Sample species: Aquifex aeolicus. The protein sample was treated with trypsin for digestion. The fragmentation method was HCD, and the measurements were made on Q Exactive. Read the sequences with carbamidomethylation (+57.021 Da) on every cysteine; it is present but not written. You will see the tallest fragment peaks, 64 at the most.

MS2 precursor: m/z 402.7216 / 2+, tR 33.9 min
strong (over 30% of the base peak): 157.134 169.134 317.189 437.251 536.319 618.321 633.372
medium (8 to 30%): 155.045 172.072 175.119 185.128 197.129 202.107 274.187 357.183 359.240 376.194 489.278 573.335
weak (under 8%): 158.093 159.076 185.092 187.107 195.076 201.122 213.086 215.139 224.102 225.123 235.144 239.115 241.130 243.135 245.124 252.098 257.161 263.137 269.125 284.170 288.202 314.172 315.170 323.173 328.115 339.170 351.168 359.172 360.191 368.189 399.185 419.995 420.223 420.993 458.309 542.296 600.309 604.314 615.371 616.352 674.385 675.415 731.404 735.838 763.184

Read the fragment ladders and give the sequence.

With a charge of 2+, the precursor at m/z 402.7216 amounts to 803.429 Da as a neutral molecule.

y-ion series, C-terminus onward, starting at 19.018 (water plus a proton):
y1 175.119: +156.101 = R
y2 274.187: +99.068 = V
y3 437.251: +163.064 = Y
y4 536.319: +99.068 = V
y5 633.372: +97.053 = P
Gap from the last y ion to MH+: 171.06 = a gap that fits G + N (order open)

The b-ion series, read from the N-terminus, with a start of 1.007 (one proton):
b2 172.072: +171.065 = a gap that fits G + N (order open)
b3 269.125: +97.053 = P
b4 368.189: +99.064 = V
Remaining mass between the last b ion and MH+ - H2O: 418.24 = unidentified residues

Reading, N- to C-terminus: [gap 171.065]PVYVR (unresolved stretches are given as masses).

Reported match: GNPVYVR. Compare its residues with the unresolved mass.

171.065: GN, 171.064 by calculation
Total: 803.429 Da calculated, 803.429 Da from the precursor.

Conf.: near certain, 98%
What each peak is:
ion	m/z
y1+ +R	175.119
y2+ +V	274.187
y3+ +Y	437.251
y4+ +V	536.319
y5+ +P	633.372
y5++	317.189
b2+ +GN	172.072
b3+ +P	269.125
b4+ +V	368.189
y1-NH3+	158.093
y2-NH3+	257.161
y3-NH3+	420.223
b2-NH3+	155.045
b3-NH3+	252.098
b4-NH3+	351.168
a3+	241.130
PV-CO internal	169.134
PV internal	197.129
VY-CO internal	235.144
VY internal	263.137
PVY internal	360.191